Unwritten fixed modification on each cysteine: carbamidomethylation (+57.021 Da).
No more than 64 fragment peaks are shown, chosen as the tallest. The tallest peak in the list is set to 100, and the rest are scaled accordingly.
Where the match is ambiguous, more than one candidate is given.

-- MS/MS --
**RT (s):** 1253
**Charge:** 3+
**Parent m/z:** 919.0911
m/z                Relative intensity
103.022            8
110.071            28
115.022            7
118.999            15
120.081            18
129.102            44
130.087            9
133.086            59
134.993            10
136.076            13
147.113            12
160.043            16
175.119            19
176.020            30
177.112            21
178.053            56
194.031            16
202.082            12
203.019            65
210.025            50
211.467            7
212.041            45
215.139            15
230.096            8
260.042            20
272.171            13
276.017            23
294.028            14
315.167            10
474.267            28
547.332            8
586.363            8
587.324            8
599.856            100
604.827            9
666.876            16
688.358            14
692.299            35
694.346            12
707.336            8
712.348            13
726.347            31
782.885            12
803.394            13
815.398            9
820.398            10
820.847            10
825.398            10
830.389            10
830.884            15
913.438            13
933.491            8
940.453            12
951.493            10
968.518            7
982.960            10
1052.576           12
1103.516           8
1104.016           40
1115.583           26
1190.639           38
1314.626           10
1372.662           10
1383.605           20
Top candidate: NSLTPRPTTFPCPGCEHDVDLGER
P(correct): 0.90
Theoretical neutral mass: 2754.2490 Da | Mass error: +0.9 ppm | Backbone bonds with an ion: 10 of 23 | From protein: E3 ubiquitin-protein ligase Trim36 (Trim36, Q80WG7) | Residues: 104-127 | Protein's organism: Mus musculus | Measured neutral mass: 2754.251 Da | Order not shown by the fragments: N1-S2, T4-T9, P11-C12, P13-E16, V19-D20, L21-E23
What each peak is:
* 110.071 = Imm-H
* 120.081 = Imm-F
* 175.119 = y(1)
* 202.082 = b(2)
* 315.167 = b(3)
* 474.267 = y(4)
* 688.358 = y(6)
* 692.299 = y(12)++
* 726.347 = b(13)-H2O++
* 803.394 = y(7)
* 820.847 = y(14)++
* 940.453 = y(8)
* 951.493 = b(9)-NH3
* 968.518 = b(9)
* 1115.583 = b(10)
* 1372.662 = b(12)
* 1383.605 = y(12)

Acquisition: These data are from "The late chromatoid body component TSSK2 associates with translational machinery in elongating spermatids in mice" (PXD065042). Origin (species): Mus musculus. The sample: strain: C57BL/6; material: testis lysate; treatment: anti-TSSK2 immunoprecipitation; extract: co-immunoprecipitation on Protein G beads. The digest was prepared with trypsin. Precursors were fragmented using HCD; instrument: Q Exactive HF.